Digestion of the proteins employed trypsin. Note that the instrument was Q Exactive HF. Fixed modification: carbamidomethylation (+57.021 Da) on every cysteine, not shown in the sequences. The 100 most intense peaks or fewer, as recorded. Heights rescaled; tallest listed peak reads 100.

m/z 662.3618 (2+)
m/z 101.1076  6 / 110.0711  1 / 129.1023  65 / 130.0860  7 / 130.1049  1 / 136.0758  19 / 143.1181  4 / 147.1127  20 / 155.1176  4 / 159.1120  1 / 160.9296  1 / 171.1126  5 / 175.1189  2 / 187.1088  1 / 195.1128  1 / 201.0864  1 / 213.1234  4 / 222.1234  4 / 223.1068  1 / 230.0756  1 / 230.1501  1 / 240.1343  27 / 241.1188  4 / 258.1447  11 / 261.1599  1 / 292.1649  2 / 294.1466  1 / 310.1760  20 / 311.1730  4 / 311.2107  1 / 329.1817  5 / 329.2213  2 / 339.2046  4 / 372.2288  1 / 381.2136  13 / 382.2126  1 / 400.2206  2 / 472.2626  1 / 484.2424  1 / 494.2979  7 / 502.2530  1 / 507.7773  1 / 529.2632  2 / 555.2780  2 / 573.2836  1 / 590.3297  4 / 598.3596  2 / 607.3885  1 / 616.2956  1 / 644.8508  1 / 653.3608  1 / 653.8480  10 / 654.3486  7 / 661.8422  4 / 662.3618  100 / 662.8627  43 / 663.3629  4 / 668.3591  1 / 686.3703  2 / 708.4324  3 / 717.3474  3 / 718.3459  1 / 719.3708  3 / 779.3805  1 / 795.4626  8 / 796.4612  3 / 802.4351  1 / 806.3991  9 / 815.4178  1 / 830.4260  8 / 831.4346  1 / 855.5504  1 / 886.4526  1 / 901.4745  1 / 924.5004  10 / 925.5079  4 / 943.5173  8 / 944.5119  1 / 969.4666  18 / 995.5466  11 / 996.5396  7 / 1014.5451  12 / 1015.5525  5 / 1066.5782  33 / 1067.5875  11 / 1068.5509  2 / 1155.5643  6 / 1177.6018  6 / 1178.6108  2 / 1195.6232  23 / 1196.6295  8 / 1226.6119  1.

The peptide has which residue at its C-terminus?
Lysine [K].

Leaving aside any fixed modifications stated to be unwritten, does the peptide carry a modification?
No, none.

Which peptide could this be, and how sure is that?
KEAAESTLLAYK
Estimated probability: 0.99
Other candidates: n/a

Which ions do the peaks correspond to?
662.3618 prec++; 129.1023 y1-H2O; 662.8627 prec++ 13C; 1066.5782 y10; 240.1343 b2-H2O; 1195.6232 y11; 310.1760 y2; 147.1127 y1; 136.0758 immonium Y; 381.2136 y3; 1014.5451 b10; 258.1447 b2; 1067.5875 y10 13C; 995.5466 y9; 653.8480 prec-NH3++; 924.5004 y8; 830.4260 b8; 795.4626 y7; 943.5173 b9; 1196.6295 y11 13C; 654.3486 prec-NH3++ 13C; 494.2979 y4; 130.0860 y1-NH3; 1177.6018 b11; 101.1076 a1; 329.1817 b3; 1015.5525 b10 13C; 663.3629 prec++ 13C2; 241.1188 b2-NH3; 925.5079 y8 13C; 311.1730 b3-H2O; 796.4612 y7 13C; 717.3474 b7; 708.4324 y6; 400.2206 b4; 529.2632 b5; 1178.6108 b11 13C; 292.1649 y2-H2O; 607.3885 y5; 507.7773 b10++; 130.1049 y1-H2O 13C; 653.3608 prec-H2O++; 201.0864 internal-EA; 831.4346 b8 13C; 230.1501 a2; 616.2956 b6; 472.2626 b9++; 718.3459 b7 13C; 802.4351 a8

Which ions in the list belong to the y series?
y1, y2, y3, y4, y5, y6, y7, y8, y9, y10 and y11.

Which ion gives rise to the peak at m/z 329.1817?
The peak at m/z 329.1817 is b3: the first 3 residues (KEA), charge 1+.

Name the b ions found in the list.
b2, b3, b4, b5, b6, b7, b8, b9, b10 and b11.